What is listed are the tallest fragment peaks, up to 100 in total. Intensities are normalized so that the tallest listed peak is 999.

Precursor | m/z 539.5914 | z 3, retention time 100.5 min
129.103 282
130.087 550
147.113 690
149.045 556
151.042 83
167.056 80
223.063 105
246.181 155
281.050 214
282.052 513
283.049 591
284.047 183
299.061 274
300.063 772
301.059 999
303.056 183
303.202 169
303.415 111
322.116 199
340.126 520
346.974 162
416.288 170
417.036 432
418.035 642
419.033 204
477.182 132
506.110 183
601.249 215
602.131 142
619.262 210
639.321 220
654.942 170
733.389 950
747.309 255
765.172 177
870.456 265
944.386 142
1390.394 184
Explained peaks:
mz,ion
733.389,y7
147.113,y1
130.087,y1-17
340.126,b3
129.103,y1-18
870.456,y8
747.309,b7
639.321,y12^2
601.249,b11^2
619.262,b6
322.116,b3-18
416.288,y4
303.202,y3
246.181,y2
477.182,b4
Ranking:
* DSHHAAQHGMELGVK (99%)
Mods: none; Chemical formula: C67H105N23O22S; Calculated mass: 1615.7525 Da; Precursor error: -0.1 ppm; Explained intensity: 41%; Backbone bonds with an ion: 9 of 14; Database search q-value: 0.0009; Residues the ladder does not order: D1-H3, G9-E11

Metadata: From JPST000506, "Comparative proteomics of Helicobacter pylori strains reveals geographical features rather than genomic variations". Sample conditions: organism: Helicobacter pylori. Proteolysis was carried out with trypsin.